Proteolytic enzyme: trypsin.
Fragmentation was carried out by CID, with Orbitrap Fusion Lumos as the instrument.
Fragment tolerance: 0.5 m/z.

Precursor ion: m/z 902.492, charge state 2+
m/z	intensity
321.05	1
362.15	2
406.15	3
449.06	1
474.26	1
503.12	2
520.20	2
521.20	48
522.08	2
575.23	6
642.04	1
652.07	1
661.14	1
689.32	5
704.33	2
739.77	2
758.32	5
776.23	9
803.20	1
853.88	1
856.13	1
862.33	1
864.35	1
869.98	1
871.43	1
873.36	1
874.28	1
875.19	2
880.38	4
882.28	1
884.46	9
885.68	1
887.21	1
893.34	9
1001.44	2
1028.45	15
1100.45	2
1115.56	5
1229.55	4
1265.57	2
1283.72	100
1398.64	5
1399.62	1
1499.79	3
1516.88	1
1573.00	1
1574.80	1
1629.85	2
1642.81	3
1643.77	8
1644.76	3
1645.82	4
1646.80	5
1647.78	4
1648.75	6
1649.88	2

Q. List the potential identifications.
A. [+304.2071]-TDPASPGAVETSVLR
Conf.: 99%

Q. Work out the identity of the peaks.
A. 1283.72: y13, 521.20: b2, 1028.45: y10, 776.23: b5, 893.34: prec-H2O++, 575.23: y5, 758.32: b5-H2O, 1115.56: y11, 689.32: b4, 1398.64: y14, 1229.55: b10, 406.15: b1, 503.12: b2-H2O, 1001.44: b8, 1629.85: b14, 704.33: y6, 522.08: b2 iso1, 873.36: b6, 474.26: y4

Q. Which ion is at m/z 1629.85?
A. At m/z 1629.85: b14, corresponding to the first 14 residues (TDPASPGAVETSVL), charge 1+.